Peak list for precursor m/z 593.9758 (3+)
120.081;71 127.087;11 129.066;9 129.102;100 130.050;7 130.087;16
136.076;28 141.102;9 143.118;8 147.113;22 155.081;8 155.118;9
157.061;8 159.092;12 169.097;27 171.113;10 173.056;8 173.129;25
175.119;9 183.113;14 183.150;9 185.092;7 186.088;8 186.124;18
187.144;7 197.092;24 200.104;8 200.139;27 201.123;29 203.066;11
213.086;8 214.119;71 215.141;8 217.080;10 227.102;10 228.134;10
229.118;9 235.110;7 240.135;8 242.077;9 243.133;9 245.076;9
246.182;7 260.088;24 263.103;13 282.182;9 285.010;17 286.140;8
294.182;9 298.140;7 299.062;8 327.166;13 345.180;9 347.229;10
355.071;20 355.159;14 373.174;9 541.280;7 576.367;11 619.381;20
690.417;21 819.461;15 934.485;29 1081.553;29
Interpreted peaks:
- 147.11: y1 +K
- 246.18: y2 +V
- 347.23: y3 +T
- 619.38: y6 +GSK
- 690.42: y7 +A
- 819.46: y8 +E
- 934.49: y9 +D
- 1081.55: y10 +F
- 541.28: y10 2+
- 214.12: b2 +VN
- 129.10: y1-H2O
- 130.09: y1-NH3
- 197.09: b2-NH3
- 186.12: a2
- 242.08: int. GDS-H2O
- 260.09: int. GDS
- 286.14: int. IGD
- 373.17: int. IGDS
- 120.08: F immonium
Leading candidate: VNIGDSLFDEAGSKTVK, probability 0.99
Elemental formula: C77H126N20O28
Protein match: Phosphoglycerate kinase (AA0117_g309, A0A177DQW9)
Protein positions: 251-267
Neutral mass: 1778.906 Da
Peptide ends: one end was not made by the enzyme

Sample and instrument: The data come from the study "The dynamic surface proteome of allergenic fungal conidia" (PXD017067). Conditions of this sample: organism: Alternaria alternata; material: resting conidia. Peptides were generated by digestion with trypsin. MS/MS acquired on Q Exactive.